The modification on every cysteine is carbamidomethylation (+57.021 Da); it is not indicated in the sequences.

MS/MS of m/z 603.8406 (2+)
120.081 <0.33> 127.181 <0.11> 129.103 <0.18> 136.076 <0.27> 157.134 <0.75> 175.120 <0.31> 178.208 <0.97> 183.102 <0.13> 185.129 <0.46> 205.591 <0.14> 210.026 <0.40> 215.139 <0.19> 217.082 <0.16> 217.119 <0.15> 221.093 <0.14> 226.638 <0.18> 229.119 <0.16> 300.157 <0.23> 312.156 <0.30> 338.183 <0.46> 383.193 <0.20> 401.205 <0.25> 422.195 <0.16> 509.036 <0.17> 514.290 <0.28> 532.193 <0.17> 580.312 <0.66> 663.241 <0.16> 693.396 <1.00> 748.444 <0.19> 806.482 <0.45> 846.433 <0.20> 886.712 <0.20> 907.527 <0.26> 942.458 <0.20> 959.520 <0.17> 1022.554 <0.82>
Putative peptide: ALDTLIIEYR (99%)
Modified residues: none
Formula: C55H91N13O17
Bonds covered: 7 of 9
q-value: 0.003
Species: Homo sapiens
Cleavage: one end was not made by the enzyme
Stretches of unproven order: A1-L2, I7-E8
Ion assignments:
immonium Y: 136.076
a2: 157.134
y1: 175.120
b2: 185.129
internal TL: 215.139
internal DT: 217.082
internal LD: 229.119
b3: 300.157
y2: 338.183
b4-H2O: 383.193
b4: 401.205
b5: 514.290
y4: 580.312
y5: 693.396
y6: 806.482
y7: 907.527
y8: 1022.554

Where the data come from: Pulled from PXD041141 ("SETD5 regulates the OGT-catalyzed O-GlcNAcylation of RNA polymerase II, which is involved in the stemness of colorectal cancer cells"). Sampled organism(s): Homo sapiens. Anti-FLAG immunoprecipitation of SETD5, SDS-PAGE band excision, in-gel tryptic digestion; nanoLC C18 on an Orbitrap Fusion Lumos with HCD and oxonium-ion-triggered EThcD, data-dependent acquisition. Proteins were proteolysed with trypsin. Acquisition: HCD on Orbitrap Fusion Lumos.